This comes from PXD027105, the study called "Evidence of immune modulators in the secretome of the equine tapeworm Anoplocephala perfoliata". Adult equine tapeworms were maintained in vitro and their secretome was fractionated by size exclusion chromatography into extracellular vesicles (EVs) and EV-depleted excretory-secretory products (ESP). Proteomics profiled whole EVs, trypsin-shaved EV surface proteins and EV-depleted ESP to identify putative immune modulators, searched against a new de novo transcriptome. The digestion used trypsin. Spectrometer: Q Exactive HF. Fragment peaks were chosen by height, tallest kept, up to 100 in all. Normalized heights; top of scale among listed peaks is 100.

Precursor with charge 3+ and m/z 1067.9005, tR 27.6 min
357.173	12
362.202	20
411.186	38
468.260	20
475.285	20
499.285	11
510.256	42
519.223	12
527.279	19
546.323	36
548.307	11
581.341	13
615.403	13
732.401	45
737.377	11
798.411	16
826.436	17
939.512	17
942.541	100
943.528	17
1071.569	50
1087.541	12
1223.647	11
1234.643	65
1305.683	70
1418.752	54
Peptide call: QIDAVIDALGVEAFNGAVIAYEPIWAIGTGK (confidence 90%)
Molecular formula: C148H229N35O44
Precursor error: +1.2 ppm
Bonds covered: 13 of 30
Precursor neutral mass: 3200.680 Da
Annotation: b3+ 357.17; y4+ 362.20; b4-NH3+ 411.19; int PIWA 468.26; y5+ 475.29; a5+ 499.29; b5-NH3+ 510.26; b5+ 527.28; y6+ 546.32; int PIWAI 581.34; y7+ 732.40; b7-H2O+ 737.38; b8+ 826.44; b9+ 939.51; y9+ 942.54; y10+ 1071.57; y11+ 1234.64; y12+ 1305.68; y13+ 1418.75